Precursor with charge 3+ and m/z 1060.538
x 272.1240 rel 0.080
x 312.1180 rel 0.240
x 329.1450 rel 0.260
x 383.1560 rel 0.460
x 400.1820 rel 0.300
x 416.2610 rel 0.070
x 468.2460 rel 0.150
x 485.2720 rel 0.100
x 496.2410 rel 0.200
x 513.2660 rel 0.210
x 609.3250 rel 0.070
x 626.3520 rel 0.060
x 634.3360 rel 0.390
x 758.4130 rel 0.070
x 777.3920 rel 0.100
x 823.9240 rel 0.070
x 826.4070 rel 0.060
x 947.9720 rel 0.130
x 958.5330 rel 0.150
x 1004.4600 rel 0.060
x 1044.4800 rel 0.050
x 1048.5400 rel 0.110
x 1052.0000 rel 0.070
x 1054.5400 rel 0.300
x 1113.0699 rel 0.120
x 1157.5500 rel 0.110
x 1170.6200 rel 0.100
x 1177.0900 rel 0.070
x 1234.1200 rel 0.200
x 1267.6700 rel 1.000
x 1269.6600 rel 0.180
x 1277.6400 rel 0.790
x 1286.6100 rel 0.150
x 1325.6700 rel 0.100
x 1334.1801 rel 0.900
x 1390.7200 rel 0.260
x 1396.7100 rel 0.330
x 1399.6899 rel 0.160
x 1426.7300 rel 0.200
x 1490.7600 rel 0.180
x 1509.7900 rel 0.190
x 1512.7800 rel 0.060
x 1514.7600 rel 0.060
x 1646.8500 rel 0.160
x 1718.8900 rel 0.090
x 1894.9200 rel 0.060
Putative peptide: QAEAILSNQ(deam)EYTLAHLEPPDSLAAAEAGIR (prob. 20%); else QAEAILSN(deam)QEYTLAHLEPPDSLAAAEAGIR (prob. 15%)
Same sequence; the site is what is uncertain.
Peak assignments (top candidate): [(272.1240, "int(AEA)"), (312.1180, "b3-NH3"), (329.1450, "b3"), (383.1560, "b4-NH3"), (400.1820, "b4"), (416.2610, "y4"), (485.2720, "a5"), (496.2410, "b5-NH3"), (513.2660, "b5"), (609.3250, "b6-NH3"), (626.3520, "b6"), (634.3360, "y13 2+"), (758.4130, "y8"), (823.9240, "y16 2+"), (947.9720, "b17-H2O 2+"), (958.5330, "y10"), (1054.5400, "parent-H2O 3+"), (1170.6200, "y12"), (1177.0900, "y22 2+"), (1234.1200, "y23 2+"), (1267.6700, "y13"), (1277.6400, "y24 2+"), (1325.6700, "y25-NH3 2+"), (1334.1801, "y25 2+"), (1390.7200, "y26 2+"), (1396.7100, "y14"), (1490.7600, "y28 2+"), (1509.7900, "y15"), (1646.8500, "y16"), (1894.9200, "b17-H2O")]

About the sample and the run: The sample material stems from Mus musculus. Recorded for this sample: material: brain. Digestion enzyme: trypsin. Measurements were performed with Q Exactive as the instrument.